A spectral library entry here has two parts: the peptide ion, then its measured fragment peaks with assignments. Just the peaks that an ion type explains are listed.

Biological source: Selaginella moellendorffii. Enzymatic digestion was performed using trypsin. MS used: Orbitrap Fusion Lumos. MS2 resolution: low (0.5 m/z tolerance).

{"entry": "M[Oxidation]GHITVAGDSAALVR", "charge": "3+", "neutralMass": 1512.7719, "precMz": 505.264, "ms2": [[493.1, 100, "b10++"], [520.0, 70, "b11-H2O++"], [458.3, 68, "y4"], [564.5, 52, "b12++"], [387.5, 34, "y3"], [529.6, 30, "y5"], [459.5, 22, "y4 M+1"], [726.6, 18, "b7"]]}
How sure: very strong

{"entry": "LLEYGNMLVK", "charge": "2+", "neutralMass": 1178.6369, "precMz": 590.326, "ms2": [[581.6, 100, "p-H2O++"], [953.7, 98, "y8"], [824.6, 57, "y7"], [954.7, 34, "y8 M+1"], [825.7, 22, "y7 M+1"], [661.5, 17, "y6"], [227.2, 12, "b2"], [1033.8, 10, "b9"], [519.4, 9, "b4"]]}
How sure: very strong

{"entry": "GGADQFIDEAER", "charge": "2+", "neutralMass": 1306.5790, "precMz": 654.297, "ms2": [[879.6, 100, "y7"], [619.4, 89, "y5"], [732.5, 85, "y6"], [645.6, 64, "p-H2O++"], [880.6, 47, "y7 M+1"], [733.4, 28, "y6 M+1"], [1007.7, 27, "y8"], [576.3, 26, "b6"], [689.4, 26, "b7"], [504.5, 23, "y4 or y8++"], [620.4, 21, "y5 M+1"], [559.3, 18, "b6-NH3"], [375.3, 16, "y3"], [672.4, 16, "b7-NH3"], [1008.6, 14, "y8 M+1"], [558.3, 14, "b6-H2O"], [1122.7, 14, "y9"], [1133.7, 14, "b11"], [429.3, 14, "b5"], [301.2, 13, "b4"], [804.5, 13, "b8"], [577.3, 12, "b6 M+1"], [412.2, 11, "b5-NH3"], [1004.6, 10, "b10"], [411.2, 10, "b5-H2O"], [690.5, 9, "b7 M+1"], [933.6, 8, "b9"]]}
How sure: very strong